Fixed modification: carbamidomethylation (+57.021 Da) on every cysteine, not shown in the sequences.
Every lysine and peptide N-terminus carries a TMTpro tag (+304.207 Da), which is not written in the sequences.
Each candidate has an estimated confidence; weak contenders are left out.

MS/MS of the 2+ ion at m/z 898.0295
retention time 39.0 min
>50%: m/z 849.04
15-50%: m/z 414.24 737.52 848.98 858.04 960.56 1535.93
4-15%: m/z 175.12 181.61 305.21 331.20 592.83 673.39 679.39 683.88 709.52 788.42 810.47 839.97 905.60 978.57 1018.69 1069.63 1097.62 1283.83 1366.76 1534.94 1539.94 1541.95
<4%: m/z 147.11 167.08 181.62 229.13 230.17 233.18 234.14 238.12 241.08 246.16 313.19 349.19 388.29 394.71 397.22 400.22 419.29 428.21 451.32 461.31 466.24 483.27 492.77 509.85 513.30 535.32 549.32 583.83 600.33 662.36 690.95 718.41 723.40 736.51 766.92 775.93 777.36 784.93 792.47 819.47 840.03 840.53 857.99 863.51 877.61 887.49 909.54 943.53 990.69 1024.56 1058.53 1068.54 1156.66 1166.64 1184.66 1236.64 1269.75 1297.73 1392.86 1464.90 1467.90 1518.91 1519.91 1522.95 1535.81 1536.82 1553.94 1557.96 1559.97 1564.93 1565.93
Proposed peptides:
  KPALPVS[+79.9663]PAAR, probability 0.99
Modified residues: phosphorylation on S7; Chemical formula: C66[13C]14H138N17[15N]4O22P; Calculated mass: 1794.0414 Da; Precursor mass error: +1.7 ppm; Share of listed intensity explained: 46%; Source protein: Kanadaptin (SLC4A1AP, Q9BWU0); Taxon: Homo sapiens; Residues the ladder does not order: P2-A3, P5-S7, P8-A9
Ions assigned: [(849.04, "parent-H3PO4(2+)"), (414.24, "y4"), (737.52, "b1"), (960.56, "y10-H3PO4"), (679.39, "y7-H3PO4"), (1018.69, "b4"), (175.12, "y1"), (709.52, "a1"), (305.21, "cleaved tag"), (905.60, "b3"), (1283.83, "b7-H3PO4"), (990.69, "a4"), (792.47, "y8-H3PO4"), (397.22, "y4-NH3"), (246.16, "y2"), (690.95, "b8-H3PO4(2+)"), (483.27, "y5-H3PO4"), (877.61, "a3"), (1058.53, "y10"), (229.13, "y2-NH3"), (1522.95, "b10-H3PO4"), (863.51, "y9-H3PO4"), (777.36, "y7")]

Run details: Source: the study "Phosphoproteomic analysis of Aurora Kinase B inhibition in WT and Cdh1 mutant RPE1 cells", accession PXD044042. Organism(s): Homo sapiens. The sample: strain: RPE1; material: cells; tmt mix: wild type and Cdh1 mutant, barasertib and untreated. Digestion: trypsin. Spectra from Orbitrap Eclipse, fragmentation method HCD.